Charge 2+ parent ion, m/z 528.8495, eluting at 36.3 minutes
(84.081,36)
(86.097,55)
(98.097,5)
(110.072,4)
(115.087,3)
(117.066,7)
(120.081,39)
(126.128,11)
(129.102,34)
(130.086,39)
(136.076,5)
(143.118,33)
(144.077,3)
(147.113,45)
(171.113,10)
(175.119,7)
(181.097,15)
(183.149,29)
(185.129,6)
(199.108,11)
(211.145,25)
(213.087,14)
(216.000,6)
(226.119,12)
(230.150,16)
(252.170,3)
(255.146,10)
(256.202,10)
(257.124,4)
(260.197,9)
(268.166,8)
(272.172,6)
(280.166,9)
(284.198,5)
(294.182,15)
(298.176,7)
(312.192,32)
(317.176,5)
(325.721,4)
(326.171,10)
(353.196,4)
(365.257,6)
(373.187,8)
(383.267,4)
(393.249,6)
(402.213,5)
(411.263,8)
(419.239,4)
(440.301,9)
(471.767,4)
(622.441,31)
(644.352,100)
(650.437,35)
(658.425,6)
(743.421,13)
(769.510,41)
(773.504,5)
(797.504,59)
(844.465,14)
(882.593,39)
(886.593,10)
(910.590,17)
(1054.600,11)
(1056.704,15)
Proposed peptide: [+57.0215]-IIRPIFLK
Confidence in the match: 40%
Runners-up: [+57.0215]-LLRPLFIK (40%); something else (20%)
Observed mass: 1055.684 Da
Fragment ions, taking the likeliest candidate:
* 84.081 = imm(K-NH3)
* 86.097 = imm(L/I)
* 120.081 = imm(F)
* 129.102 = y1-H2O+
* 130.086 = y1-NH3+
* 143.118 = a1+
* 147.113 = y1+
* 171.113 = b1+
* 252.170 = y4-NH3++
* 256.202 = a2+
* 260.197 = y2+
* 284.198 = b2+
* 325.721 = b5++
* 440.301 = b3+
* 622.441 = a5+
* 650.437 = b5+
* 769.510 = a6+
* 773.504 = y6+
* 797.504 = b6+
* 882.593 = a7+
* 886.593 = y7+
* 910.590 = b7+

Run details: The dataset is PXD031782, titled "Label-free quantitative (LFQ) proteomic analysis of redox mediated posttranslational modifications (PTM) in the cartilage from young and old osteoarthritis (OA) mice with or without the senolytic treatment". Sample from Mus musculus. Experimental condition: strain: C57BL/6; material: knee joint cartilage; health: osteoarthritis (anterior cruciate ligament transection). Enzyme used for proteolysis: trypsin. Instrument | Q Exactive HF.